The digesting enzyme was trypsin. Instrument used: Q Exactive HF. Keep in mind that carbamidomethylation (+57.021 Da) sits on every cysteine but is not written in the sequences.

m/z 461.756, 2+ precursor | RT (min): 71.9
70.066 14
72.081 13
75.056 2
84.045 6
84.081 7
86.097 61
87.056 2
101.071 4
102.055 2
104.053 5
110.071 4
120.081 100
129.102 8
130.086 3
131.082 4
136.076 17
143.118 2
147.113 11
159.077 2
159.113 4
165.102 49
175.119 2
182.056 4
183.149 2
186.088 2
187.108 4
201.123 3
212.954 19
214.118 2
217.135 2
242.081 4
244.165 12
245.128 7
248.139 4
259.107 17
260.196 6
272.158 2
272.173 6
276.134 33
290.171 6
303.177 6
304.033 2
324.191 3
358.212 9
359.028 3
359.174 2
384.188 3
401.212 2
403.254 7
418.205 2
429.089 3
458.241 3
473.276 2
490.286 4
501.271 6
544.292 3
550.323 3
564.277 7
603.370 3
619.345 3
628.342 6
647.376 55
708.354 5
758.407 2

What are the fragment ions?
70.07 = Imm-P, 84.05 = Imm-Q-NH3, 84.08 = Imm-K-NH3, 86.10 = Imm-L/I, 101.07 = Imm-Q, 120.08 = Imm-F, 129.10 = y1-H2O, 130.09 = y1-NH3, 147.11 = y1, 217.14 = int PF-CO, 245.13 = int PF, 248.14 = a2, 259.11 = b2-NH3, 272.16 = y2-H2O, 276.13 = b2, 290.17 = y2, 324.19 = y5++, 358.21 = int PFL, 403.25 = y3, 501.27 = int PFLE(me), 550.32 = y4, 647.38 = y5, 758.41 = y6-NH3

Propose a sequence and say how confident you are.
1. FQPFLE(me)K | 90%

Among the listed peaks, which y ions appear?
y1, y2, y3, y4 and y5.